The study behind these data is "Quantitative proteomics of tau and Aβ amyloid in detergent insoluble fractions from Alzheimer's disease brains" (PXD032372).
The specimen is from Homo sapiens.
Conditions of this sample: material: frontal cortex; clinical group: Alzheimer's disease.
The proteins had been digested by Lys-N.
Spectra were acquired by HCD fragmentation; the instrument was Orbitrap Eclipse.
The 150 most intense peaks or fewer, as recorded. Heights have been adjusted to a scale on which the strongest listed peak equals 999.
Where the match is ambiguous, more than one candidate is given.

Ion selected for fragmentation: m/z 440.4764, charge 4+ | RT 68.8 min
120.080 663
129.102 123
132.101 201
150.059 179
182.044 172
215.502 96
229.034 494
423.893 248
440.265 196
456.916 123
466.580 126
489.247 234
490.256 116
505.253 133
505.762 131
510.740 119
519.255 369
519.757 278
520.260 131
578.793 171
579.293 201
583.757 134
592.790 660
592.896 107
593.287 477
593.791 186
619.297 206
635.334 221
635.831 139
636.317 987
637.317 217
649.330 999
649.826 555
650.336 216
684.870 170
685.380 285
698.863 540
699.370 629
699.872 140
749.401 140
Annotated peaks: 150.059 is y1 | 519.255 is b7 2+ | 592.790 is b8 2+ | 649.330 is b9 2+ | 698.863 is b10 2+ | 510.740 is b7-NH3 2+ | 120.080 is immonium F | 519.757 is b7 2+ iso1 | 520.260 is b7 2+ iso2 | 593.287 is b8 2+ iso1 | 593.791 is b8 2+ iso2 | 649.826 is b9 2+ iso1 | 699.370 is b10 2+ iso1 | 699.872 is b10 2+ iso2
Suggested sequence: KYREWHHFLVVNM, probability 90%
Calculated mass: 1757.8824 Da
Precursor error: -3.4 ppm
Matched intensity: 51%
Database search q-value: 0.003
Protein match: Phosphatidylethanolamine-binding protein 1 (PEBP1, P30086)
Species: Homo sapiens
Stretches of unproven order: K1-H7, V11-N12